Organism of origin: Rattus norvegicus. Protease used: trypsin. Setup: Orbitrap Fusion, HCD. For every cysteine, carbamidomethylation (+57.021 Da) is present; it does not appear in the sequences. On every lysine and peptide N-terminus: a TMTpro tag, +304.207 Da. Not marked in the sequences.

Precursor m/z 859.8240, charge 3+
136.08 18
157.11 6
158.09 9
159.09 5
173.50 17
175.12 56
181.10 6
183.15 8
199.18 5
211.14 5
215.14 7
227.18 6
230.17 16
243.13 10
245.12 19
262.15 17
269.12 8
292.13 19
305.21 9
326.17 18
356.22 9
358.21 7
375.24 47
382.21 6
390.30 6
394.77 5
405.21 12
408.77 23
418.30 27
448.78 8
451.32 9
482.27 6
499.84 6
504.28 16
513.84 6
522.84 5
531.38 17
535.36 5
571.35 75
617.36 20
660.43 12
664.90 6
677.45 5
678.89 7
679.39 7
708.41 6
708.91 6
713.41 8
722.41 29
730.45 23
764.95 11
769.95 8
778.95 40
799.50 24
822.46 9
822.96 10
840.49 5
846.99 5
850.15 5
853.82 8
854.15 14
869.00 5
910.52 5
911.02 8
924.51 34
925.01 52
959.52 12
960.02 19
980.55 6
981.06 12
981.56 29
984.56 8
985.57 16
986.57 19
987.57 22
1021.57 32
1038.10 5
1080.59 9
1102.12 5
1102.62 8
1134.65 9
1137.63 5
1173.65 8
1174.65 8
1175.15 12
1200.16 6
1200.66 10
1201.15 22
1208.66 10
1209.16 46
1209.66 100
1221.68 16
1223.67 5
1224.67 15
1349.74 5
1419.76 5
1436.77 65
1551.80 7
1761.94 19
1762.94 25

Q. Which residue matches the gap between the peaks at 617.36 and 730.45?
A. The gap comes to 113.09. The residue that fits is leucine or isoleucine (L/I), residue mass 113.08.

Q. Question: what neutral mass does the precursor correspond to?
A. Computed: 2576.450 Da. Method: (m/z − 1.00728) × 3.

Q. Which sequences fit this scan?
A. LLERPLDSQSIYQLIEISR, near certain, 99%

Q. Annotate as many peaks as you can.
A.
- immonium Y, 136.08
- y1-H2O, 157.11
- y1-NH3, 158.09
- y1, 175.12
- int PL-CO, 183.15
- int LI-CO, 199.18
- int PL, 211.14
- int LE-CO, 215.14
- int LI, 227.18
- int LE, 243.13
- y2-NH3, 245.12
- y2, 262.15
- int YQ, 292.13
- intact tag, 305.21
- int PLD, 326.17
- int LIE, 356.22
- y3-NH3, 358.21
- y3, 375.24
- a1, 390.30
- int IYQ, 405.21
- b4^2, 408.77
- b1, 418.30
- b5-NH3^2, 448.78
- int RPLD, 482.27
- y4, 504.28
- b6^2, 513.84
- b2, 531.38
- b7^2, 571.35
- y5, 617.36
- b3, 660.43
- b9^2, 678.89
- b9^2+i, 679.39
- b10^2, 722.41
- y6, 730.45
- b11-H2O^2, 769.95
- b11^2, 778.95
- b4-NH3, 799.50
- y7-H2O, 840.49
- p-H2O^3, 853.82
- p-NH3^3, 854.15
- b13^2, 924.51
- b13^2+i, 925.01
- y16^2, 959.52
- y16^2+i, 960.02
- b14^2, 981.06
- y8, 1021.57
- y18^2, 1080.59
- b16^2, 1102.12
- b16^2+i, 1102.62
- y9, 1134.65
- y10, 1221.68
- y11, 1349.74
- y12, 1436.77
- y13, 1551.80
- y15, 1761.94
- y15+i, 1762.94

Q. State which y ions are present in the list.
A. y1, y2, y3, y4, y5, y6, y8, y9, y10, y11, y12, y13, y15, y16 and y18.